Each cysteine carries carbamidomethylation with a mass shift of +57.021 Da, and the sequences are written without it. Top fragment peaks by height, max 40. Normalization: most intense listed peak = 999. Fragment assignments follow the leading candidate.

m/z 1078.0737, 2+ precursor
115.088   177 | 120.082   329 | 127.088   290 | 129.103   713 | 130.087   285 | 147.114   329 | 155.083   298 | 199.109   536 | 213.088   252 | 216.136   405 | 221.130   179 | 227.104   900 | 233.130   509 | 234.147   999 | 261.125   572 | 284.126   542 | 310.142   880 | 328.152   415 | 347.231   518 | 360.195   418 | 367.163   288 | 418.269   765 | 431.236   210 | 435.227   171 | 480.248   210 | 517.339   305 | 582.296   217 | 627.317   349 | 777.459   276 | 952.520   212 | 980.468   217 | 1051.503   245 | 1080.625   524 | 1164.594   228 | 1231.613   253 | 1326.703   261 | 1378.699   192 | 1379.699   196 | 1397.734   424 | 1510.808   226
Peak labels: 120.082 (immonium F), 127.088 (GP-CO internal), 129.103 (y_1-H2O), 130.087 (y_1-NH3), 147.114 (y_1), 155.083 (GP internal), 199.109 (PE-CO internal), 216.136 (y_2-H2O), 227.104 (PE internal), 233.130 (PY-CO internal), 234.147 (y_2), 261.125 (PY internal), 284.126 (GPE internal), 310.142 (PET-H2O internal), 328.152 (PET internal), 347.231 (y_3), 360.195 (PYV internal), 418.269 (y_4), 480.248 (b_5-H2O), 517.339 (y_5), 627.317 (b_6-H2O), 777.459 (y_7), 1080.625 (y_9), 1231.613 (b_11), 1326.703 (y_11), 1378.699 (b_12), 1379.699 (b_12 iso1), 1397.734 (y_12), 1510.808 (y_13)
Peptide matches:
1. LGPETFLAMDRFPYVALSK (secure)
Mods: none; Mass error: +6.7 ppm; Bonds covered: 11 of 18; Protein: Alkaline phosphatase, germ cell type (ALPG, P10696); Location: 82-100; Protein's organism: Homo sapiens

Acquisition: Organism of origin: Homo sapiens. The proteins had been digested by trypsin. Ion dissociation was performed by HCD.